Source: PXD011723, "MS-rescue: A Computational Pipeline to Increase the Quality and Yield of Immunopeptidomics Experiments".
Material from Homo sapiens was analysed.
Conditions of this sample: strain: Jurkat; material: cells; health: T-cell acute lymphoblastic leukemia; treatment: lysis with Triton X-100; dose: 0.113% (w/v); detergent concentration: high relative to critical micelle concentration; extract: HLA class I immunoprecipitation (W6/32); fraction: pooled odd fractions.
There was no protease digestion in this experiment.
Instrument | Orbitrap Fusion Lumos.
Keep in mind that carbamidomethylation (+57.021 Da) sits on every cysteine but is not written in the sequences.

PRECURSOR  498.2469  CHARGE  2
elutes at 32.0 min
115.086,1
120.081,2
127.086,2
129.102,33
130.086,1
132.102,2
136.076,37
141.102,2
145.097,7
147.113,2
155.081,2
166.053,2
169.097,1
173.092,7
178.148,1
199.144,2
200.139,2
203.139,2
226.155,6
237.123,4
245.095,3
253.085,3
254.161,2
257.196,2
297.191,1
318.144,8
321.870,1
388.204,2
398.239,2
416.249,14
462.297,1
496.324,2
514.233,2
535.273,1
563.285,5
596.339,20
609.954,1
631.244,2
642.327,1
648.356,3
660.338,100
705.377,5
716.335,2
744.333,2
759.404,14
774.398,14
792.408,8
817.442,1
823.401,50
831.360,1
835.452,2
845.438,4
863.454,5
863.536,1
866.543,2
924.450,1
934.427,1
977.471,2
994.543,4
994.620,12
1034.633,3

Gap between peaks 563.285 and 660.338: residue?
The residue mass of proline (P) is 97.053, which matches the gap of 97.053.

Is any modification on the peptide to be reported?
Yes, list oxidation on M5.

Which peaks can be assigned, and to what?
147.113 y(1)
416.249 y(4)
563.285 y(5)
660.338 y(6)
823.401 y(7)
924.450 y(8)
173.092 b(2)
129.102 y(1)-H2O
130.086 y(1)-NH3
200.139 y(2)-H2O
398.239 y(4)-H2O
596.339 y(6)-CH4SO
642.327 y(6)-H2O
759.404 y(7)-CH4SO
155.081 b(2)-H2O
318.144 b(3)-H2O
145.097 a(2)
245.095 int PM[+15.9949]
514.233 int PM[+15.9949]PTA
136.076 Y immonium

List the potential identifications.
1) ATYPM[+15.9949]PTAK [99%]

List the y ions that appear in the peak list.
y1, y4, y5, y6, y7 and y8.